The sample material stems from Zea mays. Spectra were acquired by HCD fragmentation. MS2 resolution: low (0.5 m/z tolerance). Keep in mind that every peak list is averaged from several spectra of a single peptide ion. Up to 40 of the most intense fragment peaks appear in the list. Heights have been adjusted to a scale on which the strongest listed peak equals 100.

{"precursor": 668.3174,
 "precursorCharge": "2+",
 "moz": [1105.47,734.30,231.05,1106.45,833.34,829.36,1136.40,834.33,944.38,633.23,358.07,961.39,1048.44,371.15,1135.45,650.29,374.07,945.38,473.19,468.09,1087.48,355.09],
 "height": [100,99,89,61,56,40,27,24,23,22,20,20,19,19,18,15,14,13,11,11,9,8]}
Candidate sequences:
- TEGSQVTEDEIK, probability 99%
Modifications: none
Monoisotopic mass: 1334.6202 Da
Stretches of unproven order: T1-E2, E8-K12
Fragment assignments: b2 at 231.05; b4-NH3 at 358.07; y3-H2O at 371.15; y5 at 633.23; y6 at 734.30; y7 at 833.34; y7 M+1 at 834.33; y8-NH3 at 944.38; y8-NH3 M+1 at 945.38; y8 at 961.39; y9 at 1048.44; y10-H2O at 1087.48; y10 at 1105.47; y10 M+1 at 1106.45